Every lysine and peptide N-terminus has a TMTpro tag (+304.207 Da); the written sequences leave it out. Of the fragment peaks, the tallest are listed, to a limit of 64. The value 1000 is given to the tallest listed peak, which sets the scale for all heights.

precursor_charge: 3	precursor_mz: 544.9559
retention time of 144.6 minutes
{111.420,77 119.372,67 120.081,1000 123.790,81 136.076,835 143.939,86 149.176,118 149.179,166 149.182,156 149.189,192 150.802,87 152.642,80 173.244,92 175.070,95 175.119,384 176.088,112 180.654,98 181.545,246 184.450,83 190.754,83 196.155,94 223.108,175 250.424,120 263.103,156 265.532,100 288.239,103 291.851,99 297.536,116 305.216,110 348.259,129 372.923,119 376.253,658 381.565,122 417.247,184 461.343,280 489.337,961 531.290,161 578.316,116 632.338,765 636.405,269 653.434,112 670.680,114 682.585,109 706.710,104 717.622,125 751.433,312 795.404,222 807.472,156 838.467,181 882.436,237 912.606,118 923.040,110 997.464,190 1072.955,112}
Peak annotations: {"175.119": "y1 +R", "417.247": "y3 +LE", "531.290": "y4 +N", "632.338": "y5 +T", "795.404": "y6 +Y", "882.436": "y7 +S", "997.464": "y8 +D", "376.253": "b1 +A", "489.337": "b2 +L", "636.405": "b3 +F", "751.433": "b4 +D", "838.467": "b5 +S", "348.259": "a1", "461.343": "a2", "263.103": "int(FD)", "120.081": "immonium F", "136.076": "immonium Y", "305.216": "tag ion"}
Shortlist:
* ALFDSYTNLER (99%)
Modifications: only the fixed ones; Theoretical neutral mass: 1631.8480 Da; Matched intensity: 63%; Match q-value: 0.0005; From protein: Abl interactor 2 (Abi2, P62484); Residues: 18-28; Order not shown by the fragments: L9-E10

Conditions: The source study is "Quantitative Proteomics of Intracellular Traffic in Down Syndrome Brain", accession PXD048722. The material is from Mus musculus. Recorded for this sample: strain: Ts65Dn x B6C3F1 offspring; material: cerebral cortex synaptic fraction; extract: Triton-insoluble synaptic fraction. The proteins were cleaved with trypsin. Recorded on Orbitrap Fusion.